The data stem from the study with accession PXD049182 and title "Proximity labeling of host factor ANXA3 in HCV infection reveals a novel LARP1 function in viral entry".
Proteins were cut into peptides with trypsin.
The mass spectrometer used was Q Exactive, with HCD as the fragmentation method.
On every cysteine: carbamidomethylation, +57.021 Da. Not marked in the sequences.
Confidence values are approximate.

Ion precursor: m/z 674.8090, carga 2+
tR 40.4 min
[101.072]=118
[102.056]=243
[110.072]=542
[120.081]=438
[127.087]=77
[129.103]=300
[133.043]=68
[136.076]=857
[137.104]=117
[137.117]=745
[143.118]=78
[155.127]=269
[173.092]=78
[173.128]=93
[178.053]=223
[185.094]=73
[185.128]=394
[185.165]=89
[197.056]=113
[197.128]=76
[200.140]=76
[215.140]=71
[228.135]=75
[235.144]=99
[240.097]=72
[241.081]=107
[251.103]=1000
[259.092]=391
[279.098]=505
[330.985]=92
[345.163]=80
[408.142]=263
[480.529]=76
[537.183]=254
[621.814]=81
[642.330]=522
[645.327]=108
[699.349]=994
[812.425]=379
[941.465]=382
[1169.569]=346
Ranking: {"DYEEIGPSICR[+10.0083]": "confident"}
Mods: a heavy SILAC label on R11
Cleavages seen: 7 of 10
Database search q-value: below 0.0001
Protein match: Actin-related protein 3 (ACTR3, P61158)
Residues: 399-409
Precursor neutral mass: 1347.603 Da
Annotation:
102.056	imm(E)
133.043	imm(C(cam))
136.076	imm(Y)
185.094	internal-PS
185.128	y1+
241.081	internal-EE-H2O
251.103	a2+
259.092	internal-EE
279.098	b2+
345.163	y2+
408.142	b3+
537.183	b4+
642.330	y5+
699.349	y6+
812.425	y7+
941.465	y8+